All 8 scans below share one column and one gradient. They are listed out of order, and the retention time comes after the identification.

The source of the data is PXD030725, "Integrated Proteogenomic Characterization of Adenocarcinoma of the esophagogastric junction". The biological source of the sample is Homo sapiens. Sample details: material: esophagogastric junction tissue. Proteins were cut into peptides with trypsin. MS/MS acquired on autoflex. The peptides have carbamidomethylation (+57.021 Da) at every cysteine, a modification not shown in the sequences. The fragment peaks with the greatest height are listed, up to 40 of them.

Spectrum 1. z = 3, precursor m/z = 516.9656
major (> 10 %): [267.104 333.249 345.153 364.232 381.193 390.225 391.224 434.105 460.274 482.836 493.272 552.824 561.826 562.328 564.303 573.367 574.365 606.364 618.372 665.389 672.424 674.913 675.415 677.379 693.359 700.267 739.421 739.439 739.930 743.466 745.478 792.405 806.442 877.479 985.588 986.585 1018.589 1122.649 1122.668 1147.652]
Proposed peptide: AEILHEIAVLELAK - 99%
Annotation:
* 364.232 = internal ILH
* 460.274 = y4
* 552.824 = y10-H2O++
* 561.826 = y10++
* 573.367 = y5
* 618.372 = y11++
* 672.424 = y6
* 674.913 = y12++
* 693.359 = b6
* 739.439 = y13++
* 743.466 = y7
* 806.442 = b7
* 877.479 = b8
* 985.588 = y9
* 986.585 = y9 13C
* 1122.649 = y10
Elution time: 69.3 minutes

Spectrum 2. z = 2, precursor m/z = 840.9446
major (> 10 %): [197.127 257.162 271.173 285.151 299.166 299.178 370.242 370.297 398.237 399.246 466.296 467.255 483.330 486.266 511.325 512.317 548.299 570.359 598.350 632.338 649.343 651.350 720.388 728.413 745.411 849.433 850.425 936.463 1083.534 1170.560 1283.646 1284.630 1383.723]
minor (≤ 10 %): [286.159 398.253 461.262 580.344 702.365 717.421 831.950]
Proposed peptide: LGGAVLSFSEATSSVQK - 99%
Annotation:
* 257.162 = y2-H2O
* 271.173 = a4
* 299.166 = b4
* 370.242 = a5
* 398.237 = b5
* 483.330 = a6
* 511.325 = b6
* 548.299 = y5
* 570.359 = a7
* 580.344 = b7-H2O
* 598.350 = b7
* 649.343 = y6
* 702.365 = y7-H2O
* 720.388 = y7
* 745.411 = b8
* 831.950 = parent-H2O++
* 849.433 = y8
* 936.463 = y9
* 1083.534 = y10
* 1170.560 = y11
* 1283.646 = y12
Elution time: 53.3 minutes

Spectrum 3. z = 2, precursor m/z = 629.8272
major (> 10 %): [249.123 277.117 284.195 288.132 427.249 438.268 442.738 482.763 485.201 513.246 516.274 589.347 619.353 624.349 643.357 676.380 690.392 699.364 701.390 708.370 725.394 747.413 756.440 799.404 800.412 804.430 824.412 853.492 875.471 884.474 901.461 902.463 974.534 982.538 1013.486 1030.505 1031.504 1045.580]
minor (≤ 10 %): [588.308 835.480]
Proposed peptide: EFEPLPNWVK - 99%
Annotation:
* 249.123 = a2
* 277.117 = b2
* 427.249 = y7++
* 482.763 = y8-H2O++
* 485.201 = b4-H2O
* 643.357 = y5
* 756.440 = y6
* 853.492 = y7
* 982.538 = y8
* 1013.486 = b8
Elution time: 52.7 minutes

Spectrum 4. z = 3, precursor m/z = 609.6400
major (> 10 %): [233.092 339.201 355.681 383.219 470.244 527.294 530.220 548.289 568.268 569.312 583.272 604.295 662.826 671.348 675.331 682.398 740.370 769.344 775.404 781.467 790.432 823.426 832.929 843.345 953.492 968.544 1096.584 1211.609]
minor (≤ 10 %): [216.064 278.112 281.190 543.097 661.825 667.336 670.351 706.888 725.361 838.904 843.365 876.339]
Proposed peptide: YNPLQDEWVLVSAHR - 99%
Annotation:
* 278.112 = b2
* 339.201 = internal PLQ
* 470.244 = y4
* 530.220 = internal DEWV
* 569.312 = y5
* 583.272 = internal PLQDE
* 661.825 = y11-NH3++
* 682.398 = y6
* 769.344 = internal PLQDEW
* 775.404 = y13++
* 781.467 = y7
* 823.426 = y14-H2O++
* 843.345 = b7-NH3
* 1096.584 = y9
* 1211.609 = y10
Elution time: 64.3 minutes

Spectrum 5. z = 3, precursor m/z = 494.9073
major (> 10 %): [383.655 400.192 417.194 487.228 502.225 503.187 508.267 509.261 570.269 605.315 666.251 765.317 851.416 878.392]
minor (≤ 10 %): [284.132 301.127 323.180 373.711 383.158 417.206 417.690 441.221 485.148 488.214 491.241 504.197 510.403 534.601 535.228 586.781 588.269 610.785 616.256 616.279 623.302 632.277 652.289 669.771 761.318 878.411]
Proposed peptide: VYHSYDLPWFR - 99%
Annotation:
* 301.127 = internal YH
* 383.158 = b6++
* 400.192 = b3
* 487.228 = b4
* 491.241 = y3-NH3
* 503.187 = internal HSYD
* 508.267 = y3
* 605.315 = y4
* 610.785 = y9++
* 632.277 = b5-H2O
* 765.317 = b6
* 878.411 = b7
Elution time: 60.3 minutes

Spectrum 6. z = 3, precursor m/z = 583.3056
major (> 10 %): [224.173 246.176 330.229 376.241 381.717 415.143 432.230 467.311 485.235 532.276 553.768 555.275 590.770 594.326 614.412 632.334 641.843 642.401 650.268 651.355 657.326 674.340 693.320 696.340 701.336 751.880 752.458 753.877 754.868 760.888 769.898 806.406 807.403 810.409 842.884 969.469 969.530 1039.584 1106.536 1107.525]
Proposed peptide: KLTWLHYLCTGEVK - 99%
Annotation:
* 224.173 = b2-H2O
* 381.717 = b6-NH3++
* 485.235 = y8++
* 553.768 = y9++
* 642.401 = b5
* 693.320 = y6
* 751.880 = b12++
* 753.877 = y12++
* 806.406 = y7
* 810.409 = y13++
* 969.469 = y8
* 1106.536 = y9
Elution time: 50.7 minutes

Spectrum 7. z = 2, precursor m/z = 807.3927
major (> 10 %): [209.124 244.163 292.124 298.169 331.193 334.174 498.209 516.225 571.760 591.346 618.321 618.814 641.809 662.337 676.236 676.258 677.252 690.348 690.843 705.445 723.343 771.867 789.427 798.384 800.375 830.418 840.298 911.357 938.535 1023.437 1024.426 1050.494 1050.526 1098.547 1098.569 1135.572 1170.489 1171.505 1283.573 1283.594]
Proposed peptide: AYGSHCYALFLSPK - 99%
Annotation:
* 244.163 = y2
* 292.124 = b3
* 331.193 = y3
* 498.209 = b5-H2O
* 516.225 = b5
* 591.346 = y5
* 618.321 = y10++
* 676.258 = b6
* 690.348 = y12++
* 690.843 = y12++ 13C
* 771.867 = y13++
* 798.384 = parent-H2O++
* 938.535 = y8
* 1023.437 = b9
* 1098.569 = y9
* 1170.489 = b10
* 1283.594 = b11
Elution time: 46.4 minutes

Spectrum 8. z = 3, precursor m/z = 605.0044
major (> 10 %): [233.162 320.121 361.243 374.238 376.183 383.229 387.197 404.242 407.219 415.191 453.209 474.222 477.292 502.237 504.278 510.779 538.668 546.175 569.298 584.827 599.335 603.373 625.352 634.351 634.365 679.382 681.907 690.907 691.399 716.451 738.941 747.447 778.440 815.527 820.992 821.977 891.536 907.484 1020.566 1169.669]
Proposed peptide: GDFLLVSEHVIELLTK - 99%
Annotation:
* 320.121 = b3
* 361.243 = y3
* 376.183 = internal DFL
* 415.191 = b4-H2O
* 453.209 = internal VSEH
* 584.827 = y10++
* 599.335 = parent-NH3+++
* 603.373 = y5
* 625.352 = y11-H2O++
* 634.365 = y11++
* 681.907 = y12-H2O++
* 690.907 = y12++
* 716.451 = y6
* 738.941 = y13-NH3++
* 747.447 = y13++
* 815.527 = y7
* 820.992 = y14++
Elution time: 85.8 minutes